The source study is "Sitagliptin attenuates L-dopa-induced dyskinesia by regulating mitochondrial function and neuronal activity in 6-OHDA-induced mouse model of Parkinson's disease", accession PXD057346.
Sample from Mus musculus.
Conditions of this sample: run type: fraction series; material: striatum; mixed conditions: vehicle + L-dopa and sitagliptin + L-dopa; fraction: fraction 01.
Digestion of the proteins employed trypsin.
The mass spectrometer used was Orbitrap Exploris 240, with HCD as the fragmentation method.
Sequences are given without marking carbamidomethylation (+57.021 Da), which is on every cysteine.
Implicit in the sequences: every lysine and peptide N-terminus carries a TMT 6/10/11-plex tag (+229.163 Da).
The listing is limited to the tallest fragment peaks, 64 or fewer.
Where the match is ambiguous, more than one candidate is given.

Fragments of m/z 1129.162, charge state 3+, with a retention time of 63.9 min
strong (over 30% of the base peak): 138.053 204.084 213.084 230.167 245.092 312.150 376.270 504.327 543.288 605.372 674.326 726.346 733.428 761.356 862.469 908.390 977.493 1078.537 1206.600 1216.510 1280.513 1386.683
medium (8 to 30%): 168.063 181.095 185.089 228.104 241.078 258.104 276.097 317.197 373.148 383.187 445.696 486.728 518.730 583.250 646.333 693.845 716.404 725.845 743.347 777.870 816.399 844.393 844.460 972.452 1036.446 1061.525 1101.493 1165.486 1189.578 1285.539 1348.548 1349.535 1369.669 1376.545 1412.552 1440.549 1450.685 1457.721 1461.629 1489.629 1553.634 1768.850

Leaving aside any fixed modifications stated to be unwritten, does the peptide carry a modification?
Yes. Modification entry: oxidation on M6 and oxidation on M17.

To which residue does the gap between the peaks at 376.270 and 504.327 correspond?
Measured gap 128.057 versus residue mass 128.059: a match to glutamine (Q).

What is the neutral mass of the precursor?
Neutral mass = 3 × (m/z − 1.00728) = 3384.464 Da.

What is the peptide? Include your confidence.
SPEMSM[+15.9949]QEDCIPDVAPM[+15.9949]QTDEQTQK
Confidence: 0.99

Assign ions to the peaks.
y1+ = 376.27, y2+ = 504.33, y3+ = 605.37, y4+ = 733.43, y5+ = 862.47, y6+ = 977.49, y7+ = 1078.54, y8+ = 1206.60, y10+ = 1450.69, y10++ = 725.85, b1+ = 317.20, b3+ = 543.29, b4+ = 674.33, b5+ = 761.36, b6+ = 908.39, b7+ = 1036.45, b8+ = 1165.49, b9+ = 1280.51, b10+ = 1440.55, b11+ = 1553.63, y4-NH3+ = 716.40, y5-H2O+ = 844.46, y8-NH3+ = 1189.58, y10-CH4SO+ = 1386.68, y10-CH4SO++ = 693.85, y11-CH4SO+ = 1457.72, b5-H2O+ = 743.35, b6-CH4SO+ = 844.39, b7-CH4SO+ = 972.45, b8-CH4SO+ = 1101.49, b9-CH4SO+ = 1216.51, b10-CH4SO+ = 1376.55, b11-CH4SO+ = 1489.63, a4+ = 646.33, a10+ = 1412.55, internal PD-CO = 185.09, internal PD = 213.08, internal PM[+15.9949] = 245.09, internal QE = 258.10, internal M[+15.9949]Q = 276.10, internal PDV = 312.15, internal PM[+15.9949]Q = 373.15, internal PDVA = 383.19, intact tag = 230.17, y10++ isotope = 726.35

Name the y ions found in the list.
y1, y2, y3, y4, y5, y6, y7, y8 and y10.

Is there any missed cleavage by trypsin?
No site was missed.

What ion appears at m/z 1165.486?
The signal at m/z 1165.486 corresponds to b8+, namely the first 8 residues (SPEMSMQE), charge 1+.

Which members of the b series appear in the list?
b1, b3, b4, b5, b6, b7, b8, b9, b10 and b11.